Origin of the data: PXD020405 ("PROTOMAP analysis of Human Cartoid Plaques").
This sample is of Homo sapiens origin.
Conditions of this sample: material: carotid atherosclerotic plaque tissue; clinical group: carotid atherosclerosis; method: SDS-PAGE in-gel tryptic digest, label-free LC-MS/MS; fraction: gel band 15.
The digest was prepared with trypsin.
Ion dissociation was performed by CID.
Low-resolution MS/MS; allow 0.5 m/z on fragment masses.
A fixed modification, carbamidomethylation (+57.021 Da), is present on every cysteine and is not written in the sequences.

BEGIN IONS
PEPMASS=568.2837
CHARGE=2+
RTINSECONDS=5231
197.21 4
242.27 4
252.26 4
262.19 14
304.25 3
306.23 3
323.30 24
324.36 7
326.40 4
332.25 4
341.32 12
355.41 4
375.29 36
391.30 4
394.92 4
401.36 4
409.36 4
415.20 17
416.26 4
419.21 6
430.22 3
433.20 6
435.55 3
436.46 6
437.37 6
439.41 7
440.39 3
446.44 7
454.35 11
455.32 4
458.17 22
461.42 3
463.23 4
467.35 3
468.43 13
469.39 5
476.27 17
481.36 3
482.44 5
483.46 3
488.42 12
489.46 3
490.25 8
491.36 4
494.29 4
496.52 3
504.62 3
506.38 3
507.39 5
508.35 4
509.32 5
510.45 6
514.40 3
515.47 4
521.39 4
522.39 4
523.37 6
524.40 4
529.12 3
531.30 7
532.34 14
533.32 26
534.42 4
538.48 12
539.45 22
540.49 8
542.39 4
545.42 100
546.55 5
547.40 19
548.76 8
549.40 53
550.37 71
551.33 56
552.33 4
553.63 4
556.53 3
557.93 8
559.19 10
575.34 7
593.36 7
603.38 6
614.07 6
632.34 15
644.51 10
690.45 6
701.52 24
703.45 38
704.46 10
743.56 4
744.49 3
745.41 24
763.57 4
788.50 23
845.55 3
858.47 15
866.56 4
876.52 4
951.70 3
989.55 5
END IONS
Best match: unidentified